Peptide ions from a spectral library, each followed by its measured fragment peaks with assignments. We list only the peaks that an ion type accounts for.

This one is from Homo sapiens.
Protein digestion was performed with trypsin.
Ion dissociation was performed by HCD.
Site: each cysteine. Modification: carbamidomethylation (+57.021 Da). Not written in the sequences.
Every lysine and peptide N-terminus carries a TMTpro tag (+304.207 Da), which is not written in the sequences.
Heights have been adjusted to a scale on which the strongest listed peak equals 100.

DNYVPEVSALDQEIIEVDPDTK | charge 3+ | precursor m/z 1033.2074
136.076 4 = imm(Y);
213.087 5 = int DP;
215.139 4 = int EI-28;
216.097 5 = int DQ-28;
227.102 12 = int PE;
243.133 7 = int EI;
244.093 9 = int DQ;
305.215 7 = tag ion;
326.171 9 = int VPE;
373.135 11 = int DQE;
420.243 5 = b1;
451.322 15 = y1;
486.219 5 = int LDQE;
534.285 6 = b2;
552.368 19 = y2;
667.396 5 = y3;
669.353 10 = a3;
697.348 38 = b3;
764.447 65 = y4;
768.423 13 = a4;
796.416 100 = b4;
879.474 20 = y5;
978.542 7 = y6;
1022.512 12 = b6;
1107.589 8 = y7;
1121.582 9 = b7;
1208.607 5 = b8;
1220.668 7 = y8;
1279.646 6 = b9;
1392.731 6 = b10
Probability: 99%

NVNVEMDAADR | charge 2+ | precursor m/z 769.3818
112.087 11 = imm(R-17);
158.092 14 = y1-17;
175.118 100 = y1;
273.119 13 = y2-17;
305.214 12 = tag ion;
344.154 5 = y3-17;
391.261 6 = a1;
415.190 5 = y4-17;
419.257 37 = b1;
432.219 99 = y4;
490.329 7 = a2;
518.326 13 = b2;
547.241 7 = y5;
632.367 25 = b3;
678.285 23 = y6;
703.439 5 = a4;
731.434 16 = b4;
760.869 6 = p-17(2+);
807.326 8 = y7;
860.479 19 = b5;
906.388 6 = y8;
1003.400 5 = y9-17;
1020.434 14 = y9;
1106.540 15 = b7;
1119.504 10 = y10;
1363.622 17 = b10
Probability: 99%

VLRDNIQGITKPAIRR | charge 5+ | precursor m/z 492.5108
112.087 17 = imm(R-17);
175.118 100 = y1;
298.187 13 = y5-17(2+);
305.214 42 = tag ion;
306.700 64 = y5(2+);
394.752 18 = b4(2+);
404.283 22 = b1;
438.280 14 = int PAIR;
439.289 9 = y9(3+);
451.772 48 = b5(2+);
481.974 11 = y10(3+);
489.106 10 = p-17(5+);
489.307 14 = p-17(5+) 13C;
489.506 13 = p-17(5+) 13C2;
498.312 10 = y4-17;
508.314 36 = b6(2+);
516.345 13 = int TK-18;
522.851 13 = y6(2+);
534.356 11 = int TK;
564.861 17 = y7-17(2+);
572.344 37 = b7(2+);
573.380 29 = y7(2+);
573.877 30 = y7(2+) 13C;
592.338 10 = b8-17(2+);
592.843 10 = b8-17(2+) 13C;
595.365 44 = y5-17;
600.854 95 = b8(2+);
612.392 64 = y5;
616.383 15 = b11(3+);
616.717 25 = b11(3+) 13C;
649.916 11 = y9-17(2+);
657.394 15 = b9(2+);
658.429 37 = y9(2+);
885.508 13 = b5-17
Probability: 99%

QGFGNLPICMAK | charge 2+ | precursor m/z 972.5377
120.080 9 = imm(F);
305.214 31 = tag ion;
371.174 12 = int PIC;
405.278 16 = a1;
433.273 51 = b1;
451.320 61 = y1;
490.295 21 = b2;
502.215 6 = int PICM;
522.357 26 = y2;
573.251 5 = int PICMA;
609.368 17 = a3;
637.363 23 = b3;
653.397 19 = y3;
694.384 16 = b4;
780.430 16 = a5;
791.398 5 = b5-17;
808.426 100 = b5;
813.427 44 = y4;
893.515 34 = a6;
904.488 4 = b6-17;
921.510 80 = b6;
926.512 6 = y5;
1018.557 6 = b7;
1023.563 98 = y6;
1103.653 5 = a8;
1131.647 14 = b8;
1136.649 10 = y7;
1291.673 9 = b9;
1307.714 8 = y9;
1493.760 6 = b11;
1511.793 8 = y11
Probability: 99%

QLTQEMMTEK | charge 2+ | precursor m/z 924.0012
305.216 35 = tag ion;
405.280 25 = a1;
433.275 100 = b1;
451.322 57 = y1;
518.364 16 = a2;
546.359 51 = b2;
580.364 25 = y2;
619.412 7 = a3;
629.398 10 = b3-18;
647.406 35 = b3;
681.411 44 = y3;
747.468 7 = a4;
757.453 7 = b4-18;
775.466 33 = b4;
812.452 35 = y4;
876.513 11 = a5;
904.507 64 = b5;
914.995 6 = p-18(2+);
915.500 8 = p-18(2+) 13C;
943.494 28 = y5;
1007.553 7 = a6;
1035.548 47 = b6;
1054.523 5 = y6-18;
1072.537 19 = y6;
1166.588 27 = b7;
1183.563 6 = y7-17;
1200.594 16 = y7;
1249.629 6 = b8-18;
1267.631 15 = b8;
1301.639 23 = y8;
1378.665 6 = b9-18;
1396.682 13 = b9;
1414.725 15 = y9
Probability: 99%

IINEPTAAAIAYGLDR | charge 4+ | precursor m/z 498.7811
136.075 100 = imm(Y);
143.117 12 = int GL-28;
171.112 15 = int GL;
175.118 44 = y1;
181.097 26 = int PT-18;
199.107 14 = int PT;
252.134 15 = int PTA-18;
270.144 9 = int PTA;
273.119 12 = y2-17;
290.145 7 = y2;
292.129 8 = int AYG;
305.215 20 = tag ion;
312.159 7 = y5(2+);
341.181 9 = int PTAA;
390.304 24 = a1;
403.229 12 = y3;
412.218 15 = int PTAAA;
418.298 92 = b1;
460.250 86 = y4;
531.382 48 = b2;
623.312 57 = y5;
645.425 56 = b3;
694.349 49 = y6;
757.442 8 = b4-17;
774.465 71 = b4;
807.431 14 = y7;
878.470 9 = y8;
949.509 10 = y9;
1020.542 13 = y10;
1121.594 10 = y11
Probability: 99%